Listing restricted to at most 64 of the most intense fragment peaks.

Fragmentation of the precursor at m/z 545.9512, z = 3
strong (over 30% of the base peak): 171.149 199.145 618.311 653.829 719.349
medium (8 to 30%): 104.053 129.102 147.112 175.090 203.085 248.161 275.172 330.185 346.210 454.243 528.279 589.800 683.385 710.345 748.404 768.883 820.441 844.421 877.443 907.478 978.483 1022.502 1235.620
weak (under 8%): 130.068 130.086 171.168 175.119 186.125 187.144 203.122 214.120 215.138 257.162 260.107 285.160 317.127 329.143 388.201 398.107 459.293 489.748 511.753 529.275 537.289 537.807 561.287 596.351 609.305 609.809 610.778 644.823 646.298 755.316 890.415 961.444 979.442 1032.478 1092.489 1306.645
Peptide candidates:
- VVMAGGVDSHSHIAGAK (very high)
Chemical formula: C69H114N22O22S
Precursor error: +7.3 ppm
Bonds covered: 15 of 16
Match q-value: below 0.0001
Protein: Tungsten containing formylmethanofuran dehydrogenase, subunit A (fwdA, Q6LXU8)
Location: 48-64
Precursor neutral mass: 1634.832 Da
Peak assignments: 104.053 M immonium, 129.102 y1-H2O, 130.086 y1-NH3, 147.112 y1, 171.149 a2, 175.090 MA-CO internal, 199.145 b2, 203.085 MA internal, 214.120 GGV internal, 257.162 y3-H2O, 260.107 MAG internal, 275.172 y3, 317.127 MAGG internal, 329.143 GGVD internal, 330.185 b3, 346.210 y4, 454.243 y9²⁺, 459.293 y5, 511.753 y10²⁺, 561.287 y11²⁺, 589.800 y12²⁺, 596.351 y6, 609.305 y13-H2O²⁺, 609.809 y13-H2O²⁺ iso1, 618.311 y13²⁺, 644.823 y14-H2O²⁺, 653.829 y14²⁺, 683.385 y7, 710.345 y15-H2O²⁺, 719.349 y15²⁺, 768.883 y16²⁺, 820.441 y8, 907.478 y9, 1022.502 y10, 1235.620 y13, 1306.645 y14
Probably co-isolated: ITEWAKDTK (2+, m/z 546.29): 215.138 b2, 248.161 y2, 748.404 y6, 844.421 b7, 877.443 y7, 978.483 y8

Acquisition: The study's record names Nitratidesulfovibrio vulgaris str. Hildenborough and Methanococcus maripaludis S2. Recorded for this sample: treatment: monoculture; material: whole cells; medium: CCMA medium, anaerobic, 37 °C; time: stationary phase. The protease here was trypsin. Mass spectrometer: Orbitrap Exploris 480. Fragmentation method: HCD.